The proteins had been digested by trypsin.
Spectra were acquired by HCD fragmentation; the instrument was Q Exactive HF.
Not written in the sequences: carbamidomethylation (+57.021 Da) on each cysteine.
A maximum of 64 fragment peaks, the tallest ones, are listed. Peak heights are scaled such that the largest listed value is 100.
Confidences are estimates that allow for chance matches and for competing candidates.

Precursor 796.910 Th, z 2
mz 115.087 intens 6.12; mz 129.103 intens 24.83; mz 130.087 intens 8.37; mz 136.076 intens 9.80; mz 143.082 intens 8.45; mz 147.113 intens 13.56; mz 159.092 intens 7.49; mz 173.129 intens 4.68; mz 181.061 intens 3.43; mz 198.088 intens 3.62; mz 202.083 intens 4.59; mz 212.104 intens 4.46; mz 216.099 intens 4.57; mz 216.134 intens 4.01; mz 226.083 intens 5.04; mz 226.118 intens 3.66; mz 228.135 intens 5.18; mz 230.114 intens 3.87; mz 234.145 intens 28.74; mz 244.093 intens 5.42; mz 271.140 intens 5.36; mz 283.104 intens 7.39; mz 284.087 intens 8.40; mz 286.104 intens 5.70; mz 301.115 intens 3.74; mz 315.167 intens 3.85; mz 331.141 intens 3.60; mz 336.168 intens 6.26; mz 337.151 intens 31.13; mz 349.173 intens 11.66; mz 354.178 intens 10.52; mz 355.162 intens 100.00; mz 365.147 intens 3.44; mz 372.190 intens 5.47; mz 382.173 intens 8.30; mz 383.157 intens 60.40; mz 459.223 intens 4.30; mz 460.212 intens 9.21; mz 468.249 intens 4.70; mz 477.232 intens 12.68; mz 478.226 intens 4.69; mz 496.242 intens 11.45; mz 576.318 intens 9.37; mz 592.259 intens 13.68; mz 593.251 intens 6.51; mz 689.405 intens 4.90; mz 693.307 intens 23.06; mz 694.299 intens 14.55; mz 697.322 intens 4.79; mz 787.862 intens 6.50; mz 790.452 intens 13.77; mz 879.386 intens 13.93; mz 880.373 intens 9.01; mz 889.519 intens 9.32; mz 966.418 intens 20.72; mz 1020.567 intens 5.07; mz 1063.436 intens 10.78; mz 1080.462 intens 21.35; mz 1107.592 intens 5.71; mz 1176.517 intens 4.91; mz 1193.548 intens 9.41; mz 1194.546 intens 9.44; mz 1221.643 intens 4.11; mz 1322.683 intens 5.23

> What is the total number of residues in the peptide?
The peptide is 15 residues long.

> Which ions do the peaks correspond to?
y1: 147.113
y5: 576.318
y6: 689.405
y7: 790.452
y8: 889.519
y9: 1020.567
y10: 1107.592
y11: 1221.643
y12: 1322.683
b2: 143.082
b3: 271.140
b4: 372.190
y1-H2O: 129.103
y1-NH3: 130.087
b4-H2O: 354.178
b4-NH3: 355.162
a2: 115.087

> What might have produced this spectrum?
AAQTNSMVTLGCLVK 0.99